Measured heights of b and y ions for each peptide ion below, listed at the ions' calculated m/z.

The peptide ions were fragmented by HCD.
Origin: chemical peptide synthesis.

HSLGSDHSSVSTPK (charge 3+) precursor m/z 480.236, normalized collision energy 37
{147.113, 23} y1
{198.106, 1} b4++
{225.098, 63} b2
{244.166, 100} y2
{338.182, 6} b3
{345.213, 8} y3
{367.664, 23} b7++
{395.204, 3} b4
{411.180, 20} b8++
{421.722, 5} y8++
{432.245, 5} y4
{454.696, 19} b9++
{479.235, 1} y9++
{482.236, 6} b5
{504.231, 5} b10++
{522.751, 2} y10++
{531.314, 4} y5
{547.747, 4} b11++
{551.262, 7} y11++
{597.263, 53} b6
{598.271, 14} b12++
{607.804, 2} y12++
{618.346, 12} y6
{651.320, 2} y13++
{705.378, 19} y7
{734.322, 3} b7
{821.354, 1} b8
{908.386, 1} b9
{1007.454, 1} b10
{1044.496, 1} y10
{1094.486, 1} b11
{1101.517, 3} y11

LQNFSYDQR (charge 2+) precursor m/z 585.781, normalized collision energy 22
{175.119, 2} y1
{242.150, 65} b2
{303.178, 16} y2
{356.193, 15} b3
{408.188, 1} y6++
{418.204, 5} y3
{465.209, 2} y7++
{503.261, 9} b4
{529.239, 15} y8++
{581.268, 11} y4
{590.293, 3} b5
{668.300, 33} y5
{753.357, 1} b6
{815.368, 20} y6
{868.384, 5} b7
{929.411, 100} y7
{996.442, 1} b8
{1057.470, 2} y8

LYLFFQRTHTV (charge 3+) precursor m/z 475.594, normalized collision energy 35
{110.071, 63} Imm-H
{118.086, 9} y1
{219.134, 35} y2
{277.155, 60} b2
{356.193, 13} y3
{444.738, 6} y7++
{518.272, 24} y8++
{574.814, 10} y9++
{613.342, 12} y5
{741.400, 38} y6
{888.469, 100} y7
{1035.537, 75} y8
{1148.621, 6} y9

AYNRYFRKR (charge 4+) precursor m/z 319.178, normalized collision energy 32
{175.119, 100} y1
{303.214, 31} y2
{303.695, 11} y4++
{347.202, 37} y7+++
{385.227, 21} y5++
{401.556, 69} y8+++
{486.246, 6} b7++

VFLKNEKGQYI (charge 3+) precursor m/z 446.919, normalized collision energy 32
{132.102, 100} y1
{247.144, 68} b2
{295.165, 25} y2
{360.228, 6} b3
{490.264, 16} y8++
{546.806, 10} y9++
{608.340, 11} y5
{620.340, 7} y10++
{731.409, 13} b6
{737.383, 10} y6
{851.426, 20} y7
{979.521, 17} y8